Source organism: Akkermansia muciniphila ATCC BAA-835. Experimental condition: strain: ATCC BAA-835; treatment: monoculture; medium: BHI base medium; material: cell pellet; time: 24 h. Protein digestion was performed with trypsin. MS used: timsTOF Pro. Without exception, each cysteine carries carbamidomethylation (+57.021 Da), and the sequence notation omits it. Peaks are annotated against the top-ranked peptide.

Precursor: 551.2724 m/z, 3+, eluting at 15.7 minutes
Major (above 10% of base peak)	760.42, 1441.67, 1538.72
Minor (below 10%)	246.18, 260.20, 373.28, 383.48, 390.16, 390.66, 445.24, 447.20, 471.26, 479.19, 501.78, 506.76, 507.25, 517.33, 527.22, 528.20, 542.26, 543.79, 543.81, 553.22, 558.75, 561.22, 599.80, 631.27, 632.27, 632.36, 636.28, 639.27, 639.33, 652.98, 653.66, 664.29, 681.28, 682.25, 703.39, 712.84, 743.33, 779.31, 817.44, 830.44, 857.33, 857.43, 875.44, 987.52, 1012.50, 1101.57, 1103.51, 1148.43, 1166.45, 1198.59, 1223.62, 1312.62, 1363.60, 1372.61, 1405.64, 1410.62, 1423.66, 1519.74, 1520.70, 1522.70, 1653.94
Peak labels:
- y2 +LK, 260.20
- y3 +L, 373.28
- y5 +GS, 517.33
- y6 +D, 632.36
- y7 +A, 703.39
- y8 +G, 760.42
- y9 +N(+0.98), 875.44
- y10 +H, 1012.50
- y10 2+, 506.76
- y11 +W, 1198.59
- y11 2+, 599.80
- y12 +N, 1312.62
- y13 +E, 1441.67
- y14 +P, 1538.72
- y9-H2O, 857.43
- y13-H2O, 1423.66
- y14-H2O, 1520.70
- internal PENW, 527.22
- internal NWHN(+0.98), 553.22
- internal PENWH, 664.29
- internal PENWHN(+0.98), 779.31
Assignment: LPENWHN(+0.98)GADGSLLK
P(correct): 99%
Other possibilities: none in contention
Modifications: deamidation on N7 | Calculated mass: 1650.8002 Da | Precursor error: -2.9 ppm | Share of listed intensity explained: 63% | Protein match: Zinc metalloprotease (Amuc_1558, B2ULJ2) | Protein positions: 300-314 | Organism: Akkermansia muciniphila | Measured neutral mass: 1650.795 Da